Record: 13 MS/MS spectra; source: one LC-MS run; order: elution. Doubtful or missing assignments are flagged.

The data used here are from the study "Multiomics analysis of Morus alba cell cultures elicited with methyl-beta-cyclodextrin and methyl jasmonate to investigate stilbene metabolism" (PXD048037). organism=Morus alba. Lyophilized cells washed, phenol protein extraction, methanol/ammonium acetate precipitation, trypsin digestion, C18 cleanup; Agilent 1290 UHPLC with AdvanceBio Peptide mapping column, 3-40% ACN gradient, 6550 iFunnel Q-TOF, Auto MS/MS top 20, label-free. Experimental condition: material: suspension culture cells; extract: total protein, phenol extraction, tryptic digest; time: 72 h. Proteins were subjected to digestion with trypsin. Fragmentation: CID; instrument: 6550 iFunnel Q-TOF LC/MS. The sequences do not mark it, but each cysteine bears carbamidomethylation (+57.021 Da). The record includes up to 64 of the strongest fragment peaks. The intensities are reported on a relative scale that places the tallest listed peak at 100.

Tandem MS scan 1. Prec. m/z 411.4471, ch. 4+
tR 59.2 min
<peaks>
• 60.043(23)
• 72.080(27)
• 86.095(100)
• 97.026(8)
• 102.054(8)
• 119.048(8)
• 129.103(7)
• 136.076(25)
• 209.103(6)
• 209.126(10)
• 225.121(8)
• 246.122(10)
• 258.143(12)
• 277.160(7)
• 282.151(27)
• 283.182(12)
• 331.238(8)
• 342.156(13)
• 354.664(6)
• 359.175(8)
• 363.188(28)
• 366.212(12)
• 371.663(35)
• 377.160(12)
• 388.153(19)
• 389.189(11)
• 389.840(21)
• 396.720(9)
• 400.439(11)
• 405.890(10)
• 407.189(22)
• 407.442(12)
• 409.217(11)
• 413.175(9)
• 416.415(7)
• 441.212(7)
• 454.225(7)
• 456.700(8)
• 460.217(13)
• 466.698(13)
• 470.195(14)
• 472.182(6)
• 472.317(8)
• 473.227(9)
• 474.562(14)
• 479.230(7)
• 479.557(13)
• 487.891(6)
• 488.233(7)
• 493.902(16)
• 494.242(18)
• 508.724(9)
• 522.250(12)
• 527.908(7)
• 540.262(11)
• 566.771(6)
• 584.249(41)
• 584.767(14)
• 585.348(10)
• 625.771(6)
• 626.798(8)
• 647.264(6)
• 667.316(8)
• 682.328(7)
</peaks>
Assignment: not identified

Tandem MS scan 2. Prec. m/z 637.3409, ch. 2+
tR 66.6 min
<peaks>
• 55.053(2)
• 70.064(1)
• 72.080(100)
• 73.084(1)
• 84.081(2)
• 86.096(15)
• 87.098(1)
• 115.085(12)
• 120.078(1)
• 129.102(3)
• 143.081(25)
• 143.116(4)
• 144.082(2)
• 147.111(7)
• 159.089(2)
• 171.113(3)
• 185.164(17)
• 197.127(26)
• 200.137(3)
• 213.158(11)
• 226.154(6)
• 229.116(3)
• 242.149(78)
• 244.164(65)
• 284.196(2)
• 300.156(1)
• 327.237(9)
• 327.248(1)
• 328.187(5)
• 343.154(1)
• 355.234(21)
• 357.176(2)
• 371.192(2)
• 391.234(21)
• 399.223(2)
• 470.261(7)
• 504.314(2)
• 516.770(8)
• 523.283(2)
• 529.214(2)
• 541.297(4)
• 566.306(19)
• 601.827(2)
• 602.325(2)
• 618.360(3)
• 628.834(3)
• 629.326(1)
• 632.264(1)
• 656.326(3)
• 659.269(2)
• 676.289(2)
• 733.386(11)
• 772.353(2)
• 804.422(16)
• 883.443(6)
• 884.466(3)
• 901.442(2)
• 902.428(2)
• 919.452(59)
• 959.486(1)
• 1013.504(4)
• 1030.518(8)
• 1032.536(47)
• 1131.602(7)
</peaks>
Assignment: LQEGFNLPEPK selected as M+2 98%
Share of listed intensity explained: 29% | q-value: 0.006
Fragment assignments: 70.064 = P immonium; 84.081 = K-NH3 immonium; 86.096 = L/I immonium; 87.098 = L/I immonium M+1; 120.078 = F immonium; 129.102 = y1-H2O; 147.111 = y1; 226.154 = y2-H2O; 242.149 = b2; 244.164 = y2; 371.192 = b3; 470.261 = y4; 1013.504 = y9-NH3; 1030.518 = y9

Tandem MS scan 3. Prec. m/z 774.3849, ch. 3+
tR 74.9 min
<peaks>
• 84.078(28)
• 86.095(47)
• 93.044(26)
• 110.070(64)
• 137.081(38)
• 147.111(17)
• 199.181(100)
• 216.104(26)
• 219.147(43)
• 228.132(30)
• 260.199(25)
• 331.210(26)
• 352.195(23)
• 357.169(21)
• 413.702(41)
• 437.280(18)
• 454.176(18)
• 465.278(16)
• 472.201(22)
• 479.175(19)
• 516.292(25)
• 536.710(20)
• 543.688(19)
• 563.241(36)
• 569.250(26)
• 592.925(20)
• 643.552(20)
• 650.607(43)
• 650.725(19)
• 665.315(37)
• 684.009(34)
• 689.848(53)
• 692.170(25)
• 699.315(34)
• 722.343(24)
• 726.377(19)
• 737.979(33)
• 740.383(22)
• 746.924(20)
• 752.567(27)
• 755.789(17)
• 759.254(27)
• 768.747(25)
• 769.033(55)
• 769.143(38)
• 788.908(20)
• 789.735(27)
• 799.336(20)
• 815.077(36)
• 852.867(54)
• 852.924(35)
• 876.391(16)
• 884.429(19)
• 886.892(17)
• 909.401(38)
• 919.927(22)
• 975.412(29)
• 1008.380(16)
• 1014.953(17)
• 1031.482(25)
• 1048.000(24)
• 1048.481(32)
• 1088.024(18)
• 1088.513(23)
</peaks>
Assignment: IITHPNFNGNTLDNDIMLIK with a potassium ion in place of a proton (+37.956 Da) (unlocalised) 25%
Fragment assignments: 86.095 = L/I immonium; 110.070 = H immonium; 147.111 = y1; 199.181 = a2; 260.199 = y2; 352.195 = ITH internal; 465.278 = b4; 852.867 = b15++; 884.429 = y7; 909.401 = b16++; 919.927 = y16-H2O++; 1031.482 = b18++; 1048.000 = y18++; 1088.024 = b19++

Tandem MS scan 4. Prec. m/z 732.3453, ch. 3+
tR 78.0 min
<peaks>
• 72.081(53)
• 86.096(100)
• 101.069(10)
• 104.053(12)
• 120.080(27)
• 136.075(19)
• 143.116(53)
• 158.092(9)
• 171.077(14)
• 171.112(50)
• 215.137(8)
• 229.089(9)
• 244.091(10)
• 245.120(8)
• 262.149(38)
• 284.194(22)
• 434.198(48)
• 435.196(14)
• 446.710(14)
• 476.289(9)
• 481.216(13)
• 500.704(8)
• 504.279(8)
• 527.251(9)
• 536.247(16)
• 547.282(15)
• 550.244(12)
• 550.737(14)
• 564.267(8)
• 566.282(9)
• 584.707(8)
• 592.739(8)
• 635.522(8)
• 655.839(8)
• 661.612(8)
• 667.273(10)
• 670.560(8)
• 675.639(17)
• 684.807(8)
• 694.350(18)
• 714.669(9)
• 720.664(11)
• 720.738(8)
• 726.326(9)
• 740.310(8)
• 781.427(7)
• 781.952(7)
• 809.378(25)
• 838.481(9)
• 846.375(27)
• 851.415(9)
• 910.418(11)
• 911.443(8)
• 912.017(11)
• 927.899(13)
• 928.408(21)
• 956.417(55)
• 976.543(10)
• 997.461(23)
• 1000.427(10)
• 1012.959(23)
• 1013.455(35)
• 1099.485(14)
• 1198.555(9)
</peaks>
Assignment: GILGYTEEDVVSTDFIGDSR and a sodium ion in place of a proton (+21.982 Da), position not fixed by the fragments 90%
Fragment assignments: 72.081 = V immonium; 86.096 = L/I immonium; 120.080 = F immonium; 136.075 = Y immonium; 143.116 = a2; 158.092 = y1-NH3; 171.112 = b2; 262.149 = y2; 284.194 = b3; 434.198 = y4; 446.710 = y8-H2O++; 476.289 = a5; 504.279 = b5; 547.282 = y5; 675.639 = y18+++; 694.350 = y6; 726.326 = parent-H2O+++; 809.378 = y7; 846.375 = y15++; 910.418 = y8; 927.899 = y16++; 928.408 = y16++ M+1; 956.417 = y17++; 997.461 = y9; 1000.427 = b9; 1012.959 = y18++; 1013.455 = y18++ M+1; 1099.485 = b10; 1198.555 = b11

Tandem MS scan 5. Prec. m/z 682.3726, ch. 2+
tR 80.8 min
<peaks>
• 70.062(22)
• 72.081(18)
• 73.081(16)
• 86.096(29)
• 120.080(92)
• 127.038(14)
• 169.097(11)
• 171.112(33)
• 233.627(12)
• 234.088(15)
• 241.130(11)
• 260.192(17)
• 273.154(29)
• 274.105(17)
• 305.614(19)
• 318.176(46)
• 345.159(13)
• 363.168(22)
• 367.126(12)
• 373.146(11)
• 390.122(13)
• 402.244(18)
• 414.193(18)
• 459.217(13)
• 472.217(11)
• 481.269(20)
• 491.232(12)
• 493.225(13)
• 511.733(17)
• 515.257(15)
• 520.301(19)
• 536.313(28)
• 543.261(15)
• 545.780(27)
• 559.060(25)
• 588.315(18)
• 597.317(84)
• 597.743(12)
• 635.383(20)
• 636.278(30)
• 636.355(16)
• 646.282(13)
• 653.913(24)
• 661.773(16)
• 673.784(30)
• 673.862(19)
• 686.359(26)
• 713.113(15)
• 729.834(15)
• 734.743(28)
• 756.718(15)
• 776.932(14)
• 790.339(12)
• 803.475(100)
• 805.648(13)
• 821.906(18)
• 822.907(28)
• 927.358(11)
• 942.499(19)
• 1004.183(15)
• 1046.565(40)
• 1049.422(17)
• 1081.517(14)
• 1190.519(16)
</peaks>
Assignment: GLFN[Deamidated]GAPAVITFR 50%
Fragment assignments: 72.081 = V immonium; 86.096 = L/I immonium; 120.080 = F immonium; 169.097 = AP internal; 171.112 = b2; 318.176 = b3; 402.244 = y7++; 472.217 = b5-H2O; 536.313 = y4; 543.261 = b6-H2O; 588.315 = y11-H2O++; 597.317 = y11++; 635.383 = y5; 673.862 = parent-NH3++; 803.475 = y7; 1046.565 = y10

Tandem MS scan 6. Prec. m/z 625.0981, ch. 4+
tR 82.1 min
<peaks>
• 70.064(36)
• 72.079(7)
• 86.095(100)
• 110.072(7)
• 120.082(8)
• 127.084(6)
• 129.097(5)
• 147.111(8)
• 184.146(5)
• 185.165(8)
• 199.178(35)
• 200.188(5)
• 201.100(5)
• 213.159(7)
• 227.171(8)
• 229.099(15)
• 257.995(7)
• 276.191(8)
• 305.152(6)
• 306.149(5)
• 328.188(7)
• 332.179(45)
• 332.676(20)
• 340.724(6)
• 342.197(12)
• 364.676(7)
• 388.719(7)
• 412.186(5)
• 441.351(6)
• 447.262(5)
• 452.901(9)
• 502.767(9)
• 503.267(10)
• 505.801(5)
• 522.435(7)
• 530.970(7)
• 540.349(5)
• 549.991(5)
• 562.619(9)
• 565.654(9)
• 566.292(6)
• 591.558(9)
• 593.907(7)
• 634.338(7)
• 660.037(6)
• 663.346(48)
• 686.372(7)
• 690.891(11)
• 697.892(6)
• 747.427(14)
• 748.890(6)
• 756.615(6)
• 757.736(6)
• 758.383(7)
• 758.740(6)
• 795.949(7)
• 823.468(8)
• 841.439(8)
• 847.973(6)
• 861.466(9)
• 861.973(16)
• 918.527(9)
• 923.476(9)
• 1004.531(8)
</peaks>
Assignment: LLDVIVPHQEHVLPMIPSGGAFK 90%
Share of listed intensity explained: 65% | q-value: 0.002
Fragment assignments: 70.064 = P immonium; 72.079 = V immonium; 86.095 = L/I immonium; 110.072 = H immonium; 120.082 = F immonium; 147.111 = y1; 185.165 = VI-CO internal; 199.178 = a2; 213.159 = VI internal; 227.171 = b2; 229.099 = PM internal; 328.188 = LDV internal; 332.179 = y7++; 342.197 = b3; 388.719 = y8++; 502.767 = y10++; 503.267 = y10++ M+1; 530.970 = b14+++; 566.292 = y6; 663.346 = y7; 686.372 = y19+++; 690.891 = b12++; 747.427 = b13++; 757.736 = y21+++; 795.949 = b14++; 861.466 = b15++; 861.973 = b15++ M+1; 1004.531 = y10

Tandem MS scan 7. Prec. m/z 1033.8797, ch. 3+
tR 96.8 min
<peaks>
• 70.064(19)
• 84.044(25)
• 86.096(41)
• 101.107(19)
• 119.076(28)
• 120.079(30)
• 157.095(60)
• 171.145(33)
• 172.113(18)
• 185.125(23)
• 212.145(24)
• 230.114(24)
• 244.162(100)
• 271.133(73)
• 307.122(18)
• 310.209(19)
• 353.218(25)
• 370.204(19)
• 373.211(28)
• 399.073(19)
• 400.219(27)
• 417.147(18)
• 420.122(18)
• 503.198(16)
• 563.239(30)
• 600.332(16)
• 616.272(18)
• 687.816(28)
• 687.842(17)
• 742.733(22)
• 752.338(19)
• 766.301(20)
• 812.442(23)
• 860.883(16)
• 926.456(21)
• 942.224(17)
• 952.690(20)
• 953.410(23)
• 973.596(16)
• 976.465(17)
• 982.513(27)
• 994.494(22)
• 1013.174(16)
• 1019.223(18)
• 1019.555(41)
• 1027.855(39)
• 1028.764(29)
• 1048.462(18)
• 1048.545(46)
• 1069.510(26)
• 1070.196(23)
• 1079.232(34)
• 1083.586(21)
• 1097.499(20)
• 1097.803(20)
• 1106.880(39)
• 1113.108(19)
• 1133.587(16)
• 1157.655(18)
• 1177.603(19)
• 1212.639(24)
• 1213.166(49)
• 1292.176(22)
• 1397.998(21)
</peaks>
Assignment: [Carbamyl]-LNYELTVKPVILGLETDHSVVAEYEPK 35%
Fragment assignments: 70.064 = P immonium; 84.044 = E-H2O immonium; 86.096 = L/I immonium; 101.107 = K immonium; 157.095 = b1; 244.162 = y2; 271.133 = b2; 310.209 = PVI internal; 373.211 = y3; 563.239 = b4; 687.842 = y12++; 752.338 = y13++; 1027.855 = parent-H2O+++; 1048.545 = y19++; 1083.586 = b19++; 1212.639 = y22++

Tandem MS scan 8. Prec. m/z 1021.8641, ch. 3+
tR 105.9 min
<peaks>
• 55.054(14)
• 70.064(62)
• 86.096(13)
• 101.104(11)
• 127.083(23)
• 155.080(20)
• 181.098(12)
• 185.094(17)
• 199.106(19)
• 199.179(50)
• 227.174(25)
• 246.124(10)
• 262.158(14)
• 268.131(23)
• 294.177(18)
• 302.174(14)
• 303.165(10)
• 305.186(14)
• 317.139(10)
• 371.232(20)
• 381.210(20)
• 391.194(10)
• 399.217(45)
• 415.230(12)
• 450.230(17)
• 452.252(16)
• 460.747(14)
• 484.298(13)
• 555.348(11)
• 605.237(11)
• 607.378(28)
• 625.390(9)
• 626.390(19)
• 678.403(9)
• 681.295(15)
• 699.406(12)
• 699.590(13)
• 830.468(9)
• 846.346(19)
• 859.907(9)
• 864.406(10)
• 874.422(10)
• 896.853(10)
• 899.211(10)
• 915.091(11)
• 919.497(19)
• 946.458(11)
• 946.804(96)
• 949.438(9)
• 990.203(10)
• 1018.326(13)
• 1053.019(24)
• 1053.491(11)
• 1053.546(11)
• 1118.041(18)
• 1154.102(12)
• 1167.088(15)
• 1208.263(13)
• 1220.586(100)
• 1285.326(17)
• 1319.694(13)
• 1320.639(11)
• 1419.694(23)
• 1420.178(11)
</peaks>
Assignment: not identified

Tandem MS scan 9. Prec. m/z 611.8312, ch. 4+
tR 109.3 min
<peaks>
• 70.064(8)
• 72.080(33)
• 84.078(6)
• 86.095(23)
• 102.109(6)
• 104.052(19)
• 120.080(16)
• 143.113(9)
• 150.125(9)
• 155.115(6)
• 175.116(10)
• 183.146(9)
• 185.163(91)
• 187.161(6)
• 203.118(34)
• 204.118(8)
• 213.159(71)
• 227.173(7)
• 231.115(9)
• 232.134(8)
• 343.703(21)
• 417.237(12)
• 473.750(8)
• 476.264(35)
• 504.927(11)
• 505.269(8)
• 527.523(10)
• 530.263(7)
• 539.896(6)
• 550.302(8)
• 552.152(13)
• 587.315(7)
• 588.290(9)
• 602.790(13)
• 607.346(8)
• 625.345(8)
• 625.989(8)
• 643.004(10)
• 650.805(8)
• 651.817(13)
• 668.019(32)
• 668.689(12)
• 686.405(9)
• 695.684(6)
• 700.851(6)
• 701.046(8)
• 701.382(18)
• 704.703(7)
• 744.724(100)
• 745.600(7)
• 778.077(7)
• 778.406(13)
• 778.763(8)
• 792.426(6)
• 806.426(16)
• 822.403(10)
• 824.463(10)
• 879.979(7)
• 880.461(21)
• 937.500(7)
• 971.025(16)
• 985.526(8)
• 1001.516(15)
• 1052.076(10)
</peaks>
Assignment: LVMVGAPEKPLELPVFPLLMGR with a calcium ion in place of two protons (+37.947 Da) (unlocalised) 40%
Fragment assignments: 70.064 = P immonium; 72.080 = V immonium; 86.095 = L/I immonium; 104.052 = M immonium; 120.080 = F immonium; 175.116 = y1; 185.163 = a2; 213.159 = b2; 227.173 = LL internal; 231.115 = VM internal; 343.703 = y6++; 417.237 = y7++; 476.264 = y4; 625.345 = y16+++; 651.817 = b12++; 668.019 = y18+++; 686.405 = y6; 701.046 = y19+++; 701.382 = y19+++ M+1; 744.724 = y20+++; 806.426 = b15++; 824.463 = y14++; 879.979 = b16++; 880.461 = y15-NH3++; 937.500 = y16++; 1001.516 = y18++

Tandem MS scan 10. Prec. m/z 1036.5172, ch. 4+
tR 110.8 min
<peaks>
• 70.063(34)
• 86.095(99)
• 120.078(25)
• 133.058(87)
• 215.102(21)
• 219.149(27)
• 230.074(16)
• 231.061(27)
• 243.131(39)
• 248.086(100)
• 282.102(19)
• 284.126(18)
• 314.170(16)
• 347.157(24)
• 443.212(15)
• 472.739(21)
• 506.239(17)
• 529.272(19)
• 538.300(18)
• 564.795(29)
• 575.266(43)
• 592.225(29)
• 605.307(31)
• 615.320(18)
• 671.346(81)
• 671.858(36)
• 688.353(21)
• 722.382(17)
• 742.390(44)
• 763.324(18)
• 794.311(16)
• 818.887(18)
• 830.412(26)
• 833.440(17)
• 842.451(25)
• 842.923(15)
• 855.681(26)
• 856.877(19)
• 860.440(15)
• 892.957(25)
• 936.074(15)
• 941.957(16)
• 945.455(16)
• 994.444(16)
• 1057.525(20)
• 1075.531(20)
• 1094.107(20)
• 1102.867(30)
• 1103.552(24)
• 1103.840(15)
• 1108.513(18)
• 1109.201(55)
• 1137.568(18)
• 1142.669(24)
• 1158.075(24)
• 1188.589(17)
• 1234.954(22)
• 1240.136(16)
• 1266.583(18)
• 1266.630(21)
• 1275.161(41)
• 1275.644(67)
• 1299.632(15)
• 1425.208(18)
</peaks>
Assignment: FRSDVPQGGLANVAATVMN[Deamidated]LHGLEAPSNYETTLIEVVDN 60%; or FRSDVPQGGLANVAATVMNLHGLEAPSN[Deamidated]YETTLIEVVDN 10%; or FRSDVPQGGLANVAATVMNLHGLEAPSNYETTLIEVVDN selected as M+1 10%
Fragment assignments (first sequence): 70.063 = P immonium; 86.095 = L/I immonium; 120.078 = F immonium; 215.102 = DV internal; 230.074 = y2-H2O; 231.061 = y2-NH3; 248.086 = y2; 314.170 = LEA internal; 347.157 = y3; 443.212 = EVVD internal; 472.739 = b9++; 506.239 = b4; 529.272 = b10++; 564.795 = b11++; 575.266 = y5; 605.307 = b5; 671.346 = b13++; 688.353 = y6; 742.390 = b15++; 830.412 = b7; 833.440 = b17-H2O++; 842.451 = b17++; 1057.525 = b10; 1240.136 = b24++; 1266.630 = b25-H2O++; 1275.644 = b25++

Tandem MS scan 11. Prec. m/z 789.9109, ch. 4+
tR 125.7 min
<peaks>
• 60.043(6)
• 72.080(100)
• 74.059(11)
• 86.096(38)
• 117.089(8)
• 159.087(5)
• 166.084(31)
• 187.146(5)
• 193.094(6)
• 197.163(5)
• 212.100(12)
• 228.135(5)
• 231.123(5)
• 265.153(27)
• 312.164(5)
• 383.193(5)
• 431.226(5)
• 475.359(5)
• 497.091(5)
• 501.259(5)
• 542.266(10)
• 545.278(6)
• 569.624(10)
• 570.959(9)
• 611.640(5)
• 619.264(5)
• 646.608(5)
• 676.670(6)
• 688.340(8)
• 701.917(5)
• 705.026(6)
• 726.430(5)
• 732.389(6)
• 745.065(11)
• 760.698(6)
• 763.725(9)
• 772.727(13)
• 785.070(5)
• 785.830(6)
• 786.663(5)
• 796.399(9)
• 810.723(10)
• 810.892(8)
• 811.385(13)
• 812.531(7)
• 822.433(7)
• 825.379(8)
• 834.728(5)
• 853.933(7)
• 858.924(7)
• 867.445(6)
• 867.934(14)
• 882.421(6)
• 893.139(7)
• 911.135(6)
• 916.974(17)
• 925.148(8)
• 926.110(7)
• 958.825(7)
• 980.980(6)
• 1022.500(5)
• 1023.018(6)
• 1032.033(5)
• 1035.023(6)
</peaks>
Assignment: KHLEE[Methyl]HVSNLMSSNIVQTLGTMLDTVVF 15%; or KHLE[Methyl]EHVSNLMSSNIVQTLGTMLDTVVF 15%
Fragment assignments (first sequence): 60.043 = S immonium; 72.080 = V immonium; 74.059 = T immonium; 86.096 = L/I immonium; 166.084 = y1; 265.153 = y2; 611.640 = b16+++; 810.892 = b14++; 858.924 = b15-NH3++; 867.445 = b15++; 916.974 = b16++; 980.980 = b17++; 1022.500 = b18-H2O++; 1023.018 = b18-NH3++

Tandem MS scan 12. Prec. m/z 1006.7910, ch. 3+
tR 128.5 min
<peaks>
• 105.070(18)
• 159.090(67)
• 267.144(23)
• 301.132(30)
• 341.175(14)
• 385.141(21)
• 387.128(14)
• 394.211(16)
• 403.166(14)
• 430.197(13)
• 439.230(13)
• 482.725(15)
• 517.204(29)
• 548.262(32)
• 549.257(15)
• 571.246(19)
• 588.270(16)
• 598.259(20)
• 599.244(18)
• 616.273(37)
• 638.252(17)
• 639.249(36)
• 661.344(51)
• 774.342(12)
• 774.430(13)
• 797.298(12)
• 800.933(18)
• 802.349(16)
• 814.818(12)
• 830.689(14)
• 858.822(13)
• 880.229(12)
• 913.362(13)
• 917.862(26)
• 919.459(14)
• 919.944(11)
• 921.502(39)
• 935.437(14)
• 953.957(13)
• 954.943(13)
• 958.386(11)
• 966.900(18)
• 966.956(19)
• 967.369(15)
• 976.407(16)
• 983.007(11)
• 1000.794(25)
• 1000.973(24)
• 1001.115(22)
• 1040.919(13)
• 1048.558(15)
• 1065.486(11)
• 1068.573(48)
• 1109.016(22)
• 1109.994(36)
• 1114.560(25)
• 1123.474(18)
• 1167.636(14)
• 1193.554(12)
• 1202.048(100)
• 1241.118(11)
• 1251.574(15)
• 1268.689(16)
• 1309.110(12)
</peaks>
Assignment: DTWNVWSEYGNMSSATVFFILNQMR with a sodium ion in place of a proton (+21.982 Da); the site is not settled 90%
Fragment assignments: 159.090 = W immonium; 301.132 = WN internal; 394.211 = VFF internal; 403.166 = b3; 517.204 = b4; 548.262 = y4; 598.259 = b5-H2O; 599.244 = b5-NH3; 616.273 = b5; 661.344 = y5; 774.430 = y6; 802.349 = b6; 921.502 = y7; 1000.794 = parent-H2O+++; 1001.115 = parent-NH3+++; 1065.486 = y18++; 1068.573 = y8; 1109.016 = y19++; 1167.636 = y9; 1193.554 = y20-NH3++; 1202.048 = y20++; 1251.574 = y21++; 1268.689 = y10

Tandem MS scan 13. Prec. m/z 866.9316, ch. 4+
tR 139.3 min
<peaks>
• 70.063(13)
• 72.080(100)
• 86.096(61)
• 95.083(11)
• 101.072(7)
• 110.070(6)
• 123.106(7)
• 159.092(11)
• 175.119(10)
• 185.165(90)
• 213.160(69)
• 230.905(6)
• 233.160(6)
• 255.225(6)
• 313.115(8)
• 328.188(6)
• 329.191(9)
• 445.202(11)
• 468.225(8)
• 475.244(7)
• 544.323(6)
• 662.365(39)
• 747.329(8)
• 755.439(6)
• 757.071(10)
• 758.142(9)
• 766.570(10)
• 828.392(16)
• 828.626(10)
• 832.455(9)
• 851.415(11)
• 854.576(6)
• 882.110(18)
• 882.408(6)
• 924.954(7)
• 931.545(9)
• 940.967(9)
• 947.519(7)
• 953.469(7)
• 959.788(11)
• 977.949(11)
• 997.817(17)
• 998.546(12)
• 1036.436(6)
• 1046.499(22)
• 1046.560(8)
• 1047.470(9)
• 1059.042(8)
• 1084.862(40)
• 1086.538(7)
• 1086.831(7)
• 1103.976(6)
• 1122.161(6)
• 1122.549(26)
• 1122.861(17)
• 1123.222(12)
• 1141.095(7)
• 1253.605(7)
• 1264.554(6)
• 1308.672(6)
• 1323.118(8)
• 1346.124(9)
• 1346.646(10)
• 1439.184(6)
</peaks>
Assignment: VLDFLSFHPESMLTFAWLFDDVGIPINYR with a sodium ion in place of a proton (+21.982 Da); the site is not settled 40%
Fragment assignments: 70.063 = P immonium; 72.080 = V immonium; 86.096 = L/I immonium; 110.070 = H immonium; 159.092 = W immonium; 175.119 = y1; 185.165 = a2; 213.160 = b2; 328.188 = b3; 662.365 = y5; 832.455 = y7; 931.545 = y8; 959.788 = y24+++; 1046.499 = y26+++; 1046.560 = y9; 1084.862 = y27+++; 1122.549 = y28+++; 1253.605 = y21++; 1308.672 = y11; 1439.184 = y24++